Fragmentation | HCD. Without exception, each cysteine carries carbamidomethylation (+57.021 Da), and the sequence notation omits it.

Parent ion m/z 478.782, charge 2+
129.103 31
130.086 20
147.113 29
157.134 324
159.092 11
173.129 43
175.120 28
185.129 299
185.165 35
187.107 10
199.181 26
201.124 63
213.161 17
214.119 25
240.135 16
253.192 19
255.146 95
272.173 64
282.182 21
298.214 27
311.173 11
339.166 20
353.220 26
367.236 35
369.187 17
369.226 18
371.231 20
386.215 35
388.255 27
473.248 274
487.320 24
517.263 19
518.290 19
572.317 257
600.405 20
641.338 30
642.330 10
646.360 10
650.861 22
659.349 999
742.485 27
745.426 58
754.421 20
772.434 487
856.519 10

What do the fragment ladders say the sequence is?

Neutral precursor mass: 955.549 Da, from m/z 478.782 at charge 2+.

The y series goes from the C-terminus, and its starting value is water plus a proton (19.018):
y1 175.120: +156.102 = R
y2 272.173: +97.053 = P
y3 386.215: +114.042 = N
y4 473.248: +87.033 = S
y5 572.317: +99.069 = V
y6 659.349: +87.032 = S
y7 772.434: +113.085 = L/I
Gap between the last y ion and the whole peptide (MH+): 184.12 = a mass that would fit A + L/I

We read the b series from the N-terminus, starting from a proton (1.007):
b2 185.129: +184.122 = a mass that would fit A + L/I
b3 298.214: +113.085 = L/I

These steps get as far as {184.122}LSVSNPR, leaving the gaps open. Read L as L or I.

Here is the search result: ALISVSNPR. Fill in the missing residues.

184.122: AL, 184.121 by calculation
The peptide's calculated mass is 955.545 Da.

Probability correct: 99%
Explained peaks:
175.120,y1
272.173,y2
386.215,y3
473.248,y4
572.317,y5
659.349,y6
772.434,y7
185.129,b2
298.214,b3
255.146,y2-NH3
369.187,y3-NH3
641.338,y6-H2O
754.421,y7-H2O
367.236,b4-H2O
157.134,a2
173.129,internal IS-CO
187.107,internal SV
201.124,internal IS